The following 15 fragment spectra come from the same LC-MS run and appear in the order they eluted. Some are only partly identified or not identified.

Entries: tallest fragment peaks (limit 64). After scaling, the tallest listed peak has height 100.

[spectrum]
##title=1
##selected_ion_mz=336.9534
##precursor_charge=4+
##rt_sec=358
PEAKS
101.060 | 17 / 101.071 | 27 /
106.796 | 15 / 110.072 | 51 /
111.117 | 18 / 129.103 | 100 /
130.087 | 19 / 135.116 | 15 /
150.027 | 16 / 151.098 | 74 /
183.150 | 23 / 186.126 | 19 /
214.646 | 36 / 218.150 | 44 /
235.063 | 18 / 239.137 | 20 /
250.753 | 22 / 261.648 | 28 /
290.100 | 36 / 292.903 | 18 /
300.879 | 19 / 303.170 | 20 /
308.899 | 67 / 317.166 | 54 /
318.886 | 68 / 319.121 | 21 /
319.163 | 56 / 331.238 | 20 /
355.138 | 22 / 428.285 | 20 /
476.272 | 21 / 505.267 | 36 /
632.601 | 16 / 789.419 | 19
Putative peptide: (carb)-RAPHQVGKPIAK - likely, 80%
Fragment matches:
129.10: y1-18
317.17: b5^2
110.07: immonium H
218.15: y2
505.27: b4
214.65: y4^2
101.07: immonium Q
331.24: y3
428.29: y4
789.42: b7
130.09: y1-17

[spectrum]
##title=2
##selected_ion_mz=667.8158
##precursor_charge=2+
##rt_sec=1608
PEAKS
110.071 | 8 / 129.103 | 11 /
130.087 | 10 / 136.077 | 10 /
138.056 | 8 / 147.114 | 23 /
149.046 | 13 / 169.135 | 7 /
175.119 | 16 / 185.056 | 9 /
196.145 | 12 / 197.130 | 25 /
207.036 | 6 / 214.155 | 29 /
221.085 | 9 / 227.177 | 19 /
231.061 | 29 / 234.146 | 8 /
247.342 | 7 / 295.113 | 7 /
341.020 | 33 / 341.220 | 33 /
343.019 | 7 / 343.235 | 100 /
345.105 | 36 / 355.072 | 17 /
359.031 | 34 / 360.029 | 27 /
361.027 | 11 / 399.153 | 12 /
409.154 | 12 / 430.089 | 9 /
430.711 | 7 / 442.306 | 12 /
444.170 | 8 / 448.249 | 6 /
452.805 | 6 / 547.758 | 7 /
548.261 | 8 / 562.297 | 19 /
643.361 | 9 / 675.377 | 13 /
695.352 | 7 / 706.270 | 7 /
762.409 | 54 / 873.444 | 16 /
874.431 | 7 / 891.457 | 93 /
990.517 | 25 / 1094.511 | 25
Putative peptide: N(deam)DNVESLNSSVR - confident, 98%
Error: +4.5 ppm; Bonds covered: 8 of 11; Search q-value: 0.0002; Organism: Saccharomyces cerevisiae
Fragment matches:
891.46: y8
762.41: y7
345.11: b3
231.06: b2
990.52: y9
562.30: y5
175.12: y1
873.44: y8-18
675.38: y6
444.17: b4
874.43: y8-17
448.25: y4

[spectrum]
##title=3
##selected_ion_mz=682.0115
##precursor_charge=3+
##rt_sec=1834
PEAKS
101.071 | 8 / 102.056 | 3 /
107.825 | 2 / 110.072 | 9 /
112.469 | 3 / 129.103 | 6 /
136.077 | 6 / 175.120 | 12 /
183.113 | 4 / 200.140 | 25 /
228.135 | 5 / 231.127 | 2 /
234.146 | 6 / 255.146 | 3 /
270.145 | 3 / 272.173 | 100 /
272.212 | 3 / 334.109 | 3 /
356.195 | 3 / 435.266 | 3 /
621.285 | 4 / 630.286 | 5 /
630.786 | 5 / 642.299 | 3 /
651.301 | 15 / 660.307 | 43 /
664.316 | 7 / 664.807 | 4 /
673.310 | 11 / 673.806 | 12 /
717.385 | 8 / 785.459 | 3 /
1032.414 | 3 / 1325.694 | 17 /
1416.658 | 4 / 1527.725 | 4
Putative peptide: NLQSSYHAYGHSIVVDPR at M+1 - probable, 90%
Bonds covered: 6 of 17; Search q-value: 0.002; Organism: Saccharomyces cerevisiae
Fragment matches:
272.17: y2
200.14: a2
673.81: b12^2+i
175.12: y1
673.31: b12^2
110.07: immonium H
101.07: immonium Q
136.08: immonium Y
228.14: b2
356.20: b3
785.46: y7
255.15: y2-17

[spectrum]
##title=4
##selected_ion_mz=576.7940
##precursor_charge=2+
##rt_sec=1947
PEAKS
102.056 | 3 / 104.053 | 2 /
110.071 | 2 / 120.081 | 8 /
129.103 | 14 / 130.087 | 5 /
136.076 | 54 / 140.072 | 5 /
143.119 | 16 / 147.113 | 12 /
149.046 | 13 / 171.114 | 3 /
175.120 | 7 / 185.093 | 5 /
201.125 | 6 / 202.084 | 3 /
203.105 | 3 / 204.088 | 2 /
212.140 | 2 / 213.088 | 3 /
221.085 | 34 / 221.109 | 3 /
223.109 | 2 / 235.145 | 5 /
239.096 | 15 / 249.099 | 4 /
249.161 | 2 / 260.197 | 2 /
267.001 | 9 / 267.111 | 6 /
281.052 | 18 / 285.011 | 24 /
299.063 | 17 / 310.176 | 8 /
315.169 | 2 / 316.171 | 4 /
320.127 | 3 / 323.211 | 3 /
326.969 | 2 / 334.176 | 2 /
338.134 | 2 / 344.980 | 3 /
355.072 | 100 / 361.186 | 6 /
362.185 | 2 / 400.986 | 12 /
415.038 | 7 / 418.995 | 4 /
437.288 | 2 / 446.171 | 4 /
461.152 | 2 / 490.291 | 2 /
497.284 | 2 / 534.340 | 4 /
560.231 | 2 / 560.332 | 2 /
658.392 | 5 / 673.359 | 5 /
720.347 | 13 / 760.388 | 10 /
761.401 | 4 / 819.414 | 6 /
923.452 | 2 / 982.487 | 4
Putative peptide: GIYVN(deam)DETIK - likely, 80%
Fragment matches:
136.08: immonium Y
143.12: a2
129.10: y1-18
720.35: y6
147.11: y1
819.41: y7
130.09: y1-17
982.49: y8
316.17: b3-18
171.11: b2
102.06: immonium E
334.18: b3
260.20: y2
490.29: y4
461.15: N(deam)DET internal

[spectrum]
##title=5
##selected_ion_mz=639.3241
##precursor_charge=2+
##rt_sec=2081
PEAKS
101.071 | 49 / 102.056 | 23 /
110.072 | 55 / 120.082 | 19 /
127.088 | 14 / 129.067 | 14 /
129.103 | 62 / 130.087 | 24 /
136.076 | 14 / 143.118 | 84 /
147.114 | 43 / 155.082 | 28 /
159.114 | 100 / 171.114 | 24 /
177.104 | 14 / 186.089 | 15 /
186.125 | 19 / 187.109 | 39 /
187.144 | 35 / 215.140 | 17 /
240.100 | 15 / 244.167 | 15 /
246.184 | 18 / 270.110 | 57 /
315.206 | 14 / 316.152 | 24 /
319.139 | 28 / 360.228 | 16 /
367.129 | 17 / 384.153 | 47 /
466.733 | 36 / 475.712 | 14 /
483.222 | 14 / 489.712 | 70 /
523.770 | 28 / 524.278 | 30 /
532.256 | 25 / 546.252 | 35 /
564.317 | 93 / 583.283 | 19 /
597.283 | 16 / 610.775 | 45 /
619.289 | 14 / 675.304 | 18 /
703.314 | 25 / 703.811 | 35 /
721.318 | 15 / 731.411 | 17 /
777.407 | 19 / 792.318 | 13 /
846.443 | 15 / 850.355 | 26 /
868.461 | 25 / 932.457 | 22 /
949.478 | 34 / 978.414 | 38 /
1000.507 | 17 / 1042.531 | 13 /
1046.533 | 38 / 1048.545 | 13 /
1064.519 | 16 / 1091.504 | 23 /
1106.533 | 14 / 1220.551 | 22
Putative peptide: GISSPMLM(ox)EAPK at M+1 - possible, 40% / GISSPM(ox)LMEAPK at M+1 - unlikely, 25%
The doubt is over which residue is modified.
Fragment matches for the first candidate:
143.12: a2
129.10: y1-18
147.11: y1
466.73: y8^2
868.46: y8-64
130.09: y1-17
171.11: b2
102.06: immonium E
932.46: y8
244.17: y2
315.21: y3
1106.53: y10
1042.53: y10-64

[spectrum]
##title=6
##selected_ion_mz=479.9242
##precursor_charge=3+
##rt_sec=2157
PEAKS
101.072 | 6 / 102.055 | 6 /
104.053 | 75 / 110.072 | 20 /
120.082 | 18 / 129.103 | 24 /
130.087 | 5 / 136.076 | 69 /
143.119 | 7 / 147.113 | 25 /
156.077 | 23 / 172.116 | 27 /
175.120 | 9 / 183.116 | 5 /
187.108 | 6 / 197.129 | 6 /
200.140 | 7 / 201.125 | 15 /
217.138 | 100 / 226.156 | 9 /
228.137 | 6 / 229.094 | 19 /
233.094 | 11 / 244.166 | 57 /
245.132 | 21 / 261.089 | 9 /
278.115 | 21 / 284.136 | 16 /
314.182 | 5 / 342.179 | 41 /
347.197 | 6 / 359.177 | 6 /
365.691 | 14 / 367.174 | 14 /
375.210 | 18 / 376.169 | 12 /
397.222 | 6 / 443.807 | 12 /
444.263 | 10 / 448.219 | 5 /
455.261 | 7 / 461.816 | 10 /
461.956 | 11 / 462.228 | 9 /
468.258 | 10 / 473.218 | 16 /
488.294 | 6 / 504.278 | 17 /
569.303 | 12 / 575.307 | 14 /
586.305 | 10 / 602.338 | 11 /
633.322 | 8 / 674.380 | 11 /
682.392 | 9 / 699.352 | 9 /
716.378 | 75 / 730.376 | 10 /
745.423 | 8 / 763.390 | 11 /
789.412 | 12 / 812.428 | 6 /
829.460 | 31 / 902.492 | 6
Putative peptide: KAPFMVSTIDAEK at M+1 - probable, 85%
Bonds covered: 7 of 12; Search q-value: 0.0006; Organism: Saccharomyces cerevisiae
Fragment matches:
104.05: immonium M
147.11: y1
129.10: y1-18
120.08: immonium F
575.31: b5
763.39: y7
674.38: b6
444.26: b4
462.23: y4
200.14: b2
102.06: immonium E
347.20: y3
183.12: b2-17
130.09: y1-17

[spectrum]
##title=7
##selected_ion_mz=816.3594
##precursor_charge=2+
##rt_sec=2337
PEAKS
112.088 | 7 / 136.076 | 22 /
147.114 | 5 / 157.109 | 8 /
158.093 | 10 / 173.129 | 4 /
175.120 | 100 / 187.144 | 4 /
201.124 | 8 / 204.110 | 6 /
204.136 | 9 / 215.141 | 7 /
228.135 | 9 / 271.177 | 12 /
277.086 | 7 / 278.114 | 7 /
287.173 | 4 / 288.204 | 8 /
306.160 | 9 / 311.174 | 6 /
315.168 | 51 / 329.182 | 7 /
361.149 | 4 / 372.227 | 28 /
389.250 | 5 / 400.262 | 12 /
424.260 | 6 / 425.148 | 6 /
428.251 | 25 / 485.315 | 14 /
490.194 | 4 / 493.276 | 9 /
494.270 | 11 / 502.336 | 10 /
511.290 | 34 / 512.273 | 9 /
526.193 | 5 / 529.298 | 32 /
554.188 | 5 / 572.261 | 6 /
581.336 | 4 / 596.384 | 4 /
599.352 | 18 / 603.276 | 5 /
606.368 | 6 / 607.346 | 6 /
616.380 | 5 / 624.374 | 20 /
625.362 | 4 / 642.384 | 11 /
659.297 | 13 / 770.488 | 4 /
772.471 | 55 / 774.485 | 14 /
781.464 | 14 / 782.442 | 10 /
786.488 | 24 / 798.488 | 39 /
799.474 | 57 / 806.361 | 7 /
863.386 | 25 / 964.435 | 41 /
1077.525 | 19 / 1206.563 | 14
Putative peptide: GGYM(ox)ELTGFSHEMR at M+1 - confident, 99%
Bonds covered: 10 of 13; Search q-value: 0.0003; Organism: Saccharomyces cerevisiae
Fragment matches:
175.12: y1
964.44: y8
863.39: y7
136.08: immonium Y
1077.53: y9
1206.56: y10
659.30: y5
158.09: y1-17
306.16: y2
157.11: y1-18
806.36: y6
278.11: b3
112.09: immonium R-17
425.15: b4
572.26: y4
603.28: b6-64
554.19: b5
490.19: b5-64
361.15: b4-64

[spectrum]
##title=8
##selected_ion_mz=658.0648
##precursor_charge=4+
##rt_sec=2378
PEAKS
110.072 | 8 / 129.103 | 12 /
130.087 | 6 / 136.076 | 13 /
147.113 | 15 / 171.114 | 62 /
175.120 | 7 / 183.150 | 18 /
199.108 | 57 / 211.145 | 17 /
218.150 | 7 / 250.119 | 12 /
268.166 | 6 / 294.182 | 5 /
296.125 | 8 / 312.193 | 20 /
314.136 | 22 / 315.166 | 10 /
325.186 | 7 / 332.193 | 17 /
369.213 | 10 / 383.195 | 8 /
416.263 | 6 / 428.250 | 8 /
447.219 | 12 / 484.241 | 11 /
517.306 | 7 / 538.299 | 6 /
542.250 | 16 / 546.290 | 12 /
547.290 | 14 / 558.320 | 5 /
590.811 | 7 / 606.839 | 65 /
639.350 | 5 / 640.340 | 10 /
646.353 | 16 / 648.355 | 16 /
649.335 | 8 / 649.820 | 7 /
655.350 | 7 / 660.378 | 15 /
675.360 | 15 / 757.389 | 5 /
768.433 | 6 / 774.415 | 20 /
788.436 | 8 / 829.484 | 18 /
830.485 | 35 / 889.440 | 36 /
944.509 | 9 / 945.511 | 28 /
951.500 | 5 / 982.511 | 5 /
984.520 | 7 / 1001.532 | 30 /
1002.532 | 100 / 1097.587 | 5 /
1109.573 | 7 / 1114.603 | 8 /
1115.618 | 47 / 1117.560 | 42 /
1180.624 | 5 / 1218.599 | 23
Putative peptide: NYTEHSLGSGSSTQAASYIHLSYR - probable, 90%
Error: +3.7 ppm; Bonds covered: 7 of 23; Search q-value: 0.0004; Organism: Saccharomyces cerevisiae
Fragment matches:
675.36: y5
136.08: immonium Y
546.29: y9-18^2
250.12: a2
110.07: immonium H
788.44: y6
175.12: y1
1109.57: y9
590.81: y10^2
538.30: y4
951.50: y7
1180.62: y10

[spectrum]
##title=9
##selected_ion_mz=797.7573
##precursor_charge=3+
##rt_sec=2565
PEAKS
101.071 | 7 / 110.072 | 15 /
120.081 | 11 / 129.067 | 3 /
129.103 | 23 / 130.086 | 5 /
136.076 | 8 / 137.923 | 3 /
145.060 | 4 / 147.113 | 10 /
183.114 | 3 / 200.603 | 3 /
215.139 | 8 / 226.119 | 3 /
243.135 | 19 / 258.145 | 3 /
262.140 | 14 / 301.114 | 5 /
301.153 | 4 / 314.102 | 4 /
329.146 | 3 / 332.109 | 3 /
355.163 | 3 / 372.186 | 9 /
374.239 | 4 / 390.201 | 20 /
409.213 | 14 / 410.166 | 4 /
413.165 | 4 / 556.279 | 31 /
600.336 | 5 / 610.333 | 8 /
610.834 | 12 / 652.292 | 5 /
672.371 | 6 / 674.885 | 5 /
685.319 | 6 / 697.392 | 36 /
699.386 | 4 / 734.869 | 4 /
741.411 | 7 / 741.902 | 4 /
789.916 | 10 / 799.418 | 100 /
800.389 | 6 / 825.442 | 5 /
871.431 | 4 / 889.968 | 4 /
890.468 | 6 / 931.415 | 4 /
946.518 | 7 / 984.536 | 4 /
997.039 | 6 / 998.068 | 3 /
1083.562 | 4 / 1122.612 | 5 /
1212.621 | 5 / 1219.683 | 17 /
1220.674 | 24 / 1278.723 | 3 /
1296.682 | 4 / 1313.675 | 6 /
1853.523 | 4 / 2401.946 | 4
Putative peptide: AGNGVTLEDSVKPPSQ(deam)IPPEVQK - likely, 75%
Fragment matches:
697.39: y6
1220.67: y11
129.10: y1-18
243.14: y4-18^2
610.83: y11^2
147.11: y1
101.07: a2
946.52: y17^2
890.47: y16^2+i
997.04: y18^2
600.34: y5
130.09: y1-17
674.89: y12^2
825.44: y15^2
889.97: y16^2
314.10: EDS-18 internal
374.24: y3
332.11: EDS internal
129.07: b2
258.15: y2-17

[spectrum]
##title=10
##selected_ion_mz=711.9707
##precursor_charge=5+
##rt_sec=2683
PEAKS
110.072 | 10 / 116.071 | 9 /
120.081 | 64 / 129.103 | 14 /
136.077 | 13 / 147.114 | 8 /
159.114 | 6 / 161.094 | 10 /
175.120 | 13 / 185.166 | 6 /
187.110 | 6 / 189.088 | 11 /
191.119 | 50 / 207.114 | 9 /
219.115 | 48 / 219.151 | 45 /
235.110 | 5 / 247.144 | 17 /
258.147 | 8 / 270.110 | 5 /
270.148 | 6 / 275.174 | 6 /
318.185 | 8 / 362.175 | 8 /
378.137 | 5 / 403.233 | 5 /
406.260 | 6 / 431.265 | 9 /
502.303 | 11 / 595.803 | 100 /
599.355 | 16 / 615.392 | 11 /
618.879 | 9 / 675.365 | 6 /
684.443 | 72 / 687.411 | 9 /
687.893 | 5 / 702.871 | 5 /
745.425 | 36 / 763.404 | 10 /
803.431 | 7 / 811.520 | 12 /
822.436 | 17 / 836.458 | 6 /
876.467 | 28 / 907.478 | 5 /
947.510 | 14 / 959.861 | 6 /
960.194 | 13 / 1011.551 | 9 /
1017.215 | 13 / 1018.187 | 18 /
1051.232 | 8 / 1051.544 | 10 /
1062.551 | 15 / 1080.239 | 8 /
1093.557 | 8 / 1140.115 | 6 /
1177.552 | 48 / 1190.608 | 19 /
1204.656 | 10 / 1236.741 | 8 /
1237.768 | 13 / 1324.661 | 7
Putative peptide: AFVSTGDGTVNVKEEDYLQQHPEAKPVIVIDR at M+1 - unlikely, 30% / AFVSTGDGTVN(deam)VKEEDYLQQHPEAKPVIVIDR - unlikely, 25% / AFVSTGDGTVNVKEEDYLQQ(deam)HPEAKPVIVIDR - unlikely, 15% / AFVSTGDGTVNVKEEDYLQ(deam)QHPEAKPVIVIDR - unlikely, 15%
Organism: Saccharomyces cerevisiae
Fragment matches for the first candidate:
120.08: immonium F
191.12: a2
219.12: b2
175.12: y1
960.19: y25^3+i
1017.22: y27^3
136.08: immonium Y
811.52: y7
502.30: y4
615.39: y5
1051.54: b29^3
110.07: immonium H
618.88: y11^2
687.41: y12^2
318.19: b3
1236.74: y11
258.15: GTV internal
406.26: y7^2
959.86: y25^3
403.23: y3

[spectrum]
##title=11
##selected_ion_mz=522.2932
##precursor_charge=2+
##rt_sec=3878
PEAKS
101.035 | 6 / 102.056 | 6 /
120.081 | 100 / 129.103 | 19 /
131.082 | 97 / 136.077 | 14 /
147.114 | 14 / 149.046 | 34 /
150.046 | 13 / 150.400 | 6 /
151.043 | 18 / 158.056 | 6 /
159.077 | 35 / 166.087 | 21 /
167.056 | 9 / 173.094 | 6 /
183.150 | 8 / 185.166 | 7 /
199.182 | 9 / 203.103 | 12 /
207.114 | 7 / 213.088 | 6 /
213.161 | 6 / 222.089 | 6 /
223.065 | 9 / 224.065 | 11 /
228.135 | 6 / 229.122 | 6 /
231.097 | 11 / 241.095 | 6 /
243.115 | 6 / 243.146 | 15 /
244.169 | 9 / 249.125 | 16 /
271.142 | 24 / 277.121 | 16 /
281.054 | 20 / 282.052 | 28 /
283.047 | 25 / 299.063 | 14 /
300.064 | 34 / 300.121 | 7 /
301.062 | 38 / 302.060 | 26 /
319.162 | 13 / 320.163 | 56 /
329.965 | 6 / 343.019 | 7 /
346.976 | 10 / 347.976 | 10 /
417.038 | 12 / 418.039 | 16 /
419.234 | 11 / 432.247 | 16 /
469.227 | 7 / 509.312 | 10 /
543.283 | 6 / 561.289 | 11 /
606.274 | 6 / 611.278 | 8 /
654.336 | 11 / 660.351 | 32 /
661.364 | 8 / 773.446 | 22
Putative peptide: (carb)-GGLIVELGDK - probable, 85%
Error: +5.7 ppm; Bonds covered: 8 of 9; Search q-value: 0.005; Organism: Saccharomyces cerevisiae
Fragment matches:
660.35: y6
271.14: b3
773.45: y7
129.10: y1-18
432.25: y4
243.15: a3
147.11: y1
319.16: y3
561.29: y5
102.06: immonium E
158.06: b2
543.28: y5-18
101.04: b1

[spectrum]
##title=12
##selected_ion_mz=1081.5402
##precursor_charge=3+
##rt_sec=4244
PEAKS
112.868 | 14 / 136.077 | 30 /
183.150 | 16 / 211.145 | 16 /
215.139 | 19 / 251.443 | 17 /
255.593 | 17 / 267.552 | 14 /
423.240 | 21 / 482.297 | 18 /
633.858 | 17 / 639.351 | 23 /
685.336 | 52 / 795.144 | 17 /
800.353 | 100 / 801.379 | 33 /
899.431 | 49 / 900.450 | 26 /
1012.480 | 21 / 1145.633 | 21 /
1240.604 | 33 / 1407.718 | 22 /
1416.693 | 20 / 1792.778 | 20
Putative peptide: LPLSLADKENNVIYSSEENNLVN(deam)FDTFR - probable, 90%
Error: +6.4 ppm; Bonds covered: 7 of 27; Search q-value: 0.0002; Organism: Saccharomyces cerevisiae
Fragment matches:
800.35: y6
685.34: y5
899.43: y7
1240.60: y10
136.08: immonium Y
639.35: b12-17^2
423.24: y3
1416.69: y24^2
482.30: PLSLA internal
183.15: a2
211.15: b2

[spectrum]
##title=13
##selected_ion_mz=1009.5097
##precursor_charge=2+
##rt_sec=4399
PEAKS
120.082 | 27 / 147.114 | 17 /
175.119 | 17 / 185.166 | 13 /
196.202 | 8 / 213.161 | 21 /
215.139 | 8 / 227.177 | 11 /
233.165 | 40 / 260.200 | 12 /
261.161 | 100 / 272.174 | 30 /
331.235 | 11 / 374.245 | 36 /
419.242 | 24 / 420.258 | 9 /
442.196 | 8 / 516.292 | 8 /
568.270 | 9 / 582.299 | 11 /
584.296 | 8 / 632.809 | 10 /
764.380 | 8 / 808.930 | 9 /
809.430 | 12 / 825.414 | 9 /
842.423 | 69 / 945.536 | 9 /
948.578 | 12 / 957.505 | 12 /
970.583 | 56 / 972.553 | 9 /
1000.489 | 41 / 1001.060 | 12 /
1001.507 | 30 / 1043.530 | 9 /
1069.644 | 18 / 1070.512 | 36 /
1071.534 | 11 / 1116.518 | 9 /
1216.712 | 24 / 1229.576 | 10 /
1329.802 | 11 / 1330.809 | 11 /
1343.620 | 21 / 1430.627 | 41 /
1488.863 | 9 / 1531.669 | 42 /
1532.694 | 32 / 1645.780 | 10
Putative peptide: LFILTSNNN(deam)GTPYYFPR - probable, 95%
Error: +5.1 ppm; Bonds covered: 12 of 16; Organism: Saccharomyces cerevisiae
Fragment matches:
261.16: b2
842.42: y6
1531.67: y13
1430.63: y12
1000.49: y8
233.17: a2
374.25: b3
272.17: y2
1001.51: b9-17
120.08: immonium F
419.24: y3
1343.62: y11
175.12: y1
582.30: y4
227.18: IL internal
1229.58: y10
215.14: LT internal

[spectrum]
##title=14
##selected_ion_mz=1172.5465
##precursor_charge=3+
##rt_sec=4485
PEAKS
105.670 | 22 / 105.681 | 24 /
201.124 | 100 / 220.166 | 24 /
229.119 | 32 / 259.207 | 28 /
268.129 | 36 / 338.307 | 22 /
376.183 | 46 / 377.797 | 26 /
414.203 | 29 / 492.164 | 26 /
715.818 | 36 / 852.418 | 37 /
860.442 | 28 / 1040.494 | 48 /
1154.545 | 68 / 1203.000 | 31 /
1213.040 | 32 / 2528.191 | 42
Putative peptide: DIPSTQTPNFFHASDVSTWEVNSTFTDINDK at M+2 - possible, 50% / DIPSTQTPN(deam)FFHASDVSTWEVNSTFTDINDK at M+1 - unlikely, 5%
Either deamidation, or the instrument picked a heavier isotope.
Fragment matches for the first candidate:
201.12: a2
1154.55: y10
1040.49: y9
376.18: y3
852.42: y7
229.12: b2
414.20: PSTQ internal

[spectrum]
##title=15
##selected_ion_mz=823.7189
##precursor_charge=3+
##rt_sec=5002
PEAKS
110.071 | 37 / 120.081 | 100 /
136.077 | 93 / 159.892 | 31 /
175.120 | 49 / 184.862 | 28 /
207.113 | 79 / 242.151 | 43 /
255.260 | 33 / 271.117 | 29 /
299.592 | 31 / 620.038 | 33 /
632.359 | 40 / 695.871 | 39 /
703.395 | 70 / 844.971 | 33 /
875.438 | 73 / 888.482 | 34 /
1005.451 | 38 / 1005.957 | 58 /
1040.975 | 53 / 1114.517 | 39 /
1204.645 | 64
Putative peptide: GAIFAYDEGFATDDGTLATAVWR + a sodium ion in place of a proton (+21.982 Da) (site open) - possible, 40%
Fragment matches:
120.08: immonium F
136.08: immonium Y
703.40: y6
1005.96: y18^2+i
1040.98: y19^2
175.12: y1
242.15: b3
632.36: y5
1114.52: y20^2
1005.45: y18^2

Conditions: The sample originates from Saccharomyces cerevisiae. The sample: material: mitochondria; genotype: wild type; method: Orbitrap Exploris 480, DDA positive mode. The proteins were cleaved with trypsin. Fragmentation technique: HCD.